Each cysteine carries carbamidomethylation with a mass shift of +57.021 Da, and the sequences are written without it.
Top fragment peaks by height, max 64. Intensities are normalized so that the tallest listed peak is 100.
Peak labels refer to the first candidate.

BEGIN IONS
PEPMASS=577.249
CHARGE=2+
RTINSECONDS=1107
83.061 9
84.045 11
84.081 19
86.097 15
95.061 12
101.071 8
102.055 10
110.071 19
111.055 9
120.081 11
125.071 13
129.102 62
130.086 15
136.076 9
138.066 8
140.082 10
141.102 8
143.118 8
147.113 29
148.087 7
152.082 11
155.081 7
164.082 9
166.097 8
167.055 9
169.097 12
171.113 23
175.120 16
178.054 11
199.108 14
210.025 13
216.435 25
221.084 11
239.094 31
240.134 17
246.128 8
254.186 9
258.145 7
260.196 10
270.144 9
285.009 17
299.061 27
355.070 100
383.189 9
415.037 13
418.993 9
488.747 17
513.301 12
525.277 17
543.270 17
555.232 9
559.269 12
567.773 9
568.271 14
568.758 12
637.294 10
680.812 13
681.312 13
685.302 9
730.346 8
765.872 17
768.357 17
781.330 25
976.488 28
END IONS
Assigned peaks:
imm E-H2O	84.045
imm K-NH3	84.081
a1	102.055
imm Y	136.076
y1	175.120
b2-H2O	240.134
b2	258.145
y4	555.232
y6	781.330
Best match: EKDPEGCYR - 90%
Bond coverage: 4 of 8
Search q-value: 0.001
Source protein: Cytochrome c oxidase assembly factor 7 (Coa7, Q921H9)
Position in protein: 31-39
Protein's organism: Mus musculus

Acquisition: Taxonomy: Mus musculus. Sample conditions: strain: C57BL/6; material: jejunum enterocytes. Proteolysis was carried out with trypsin. Tandem mass spectra were obtained by HCD.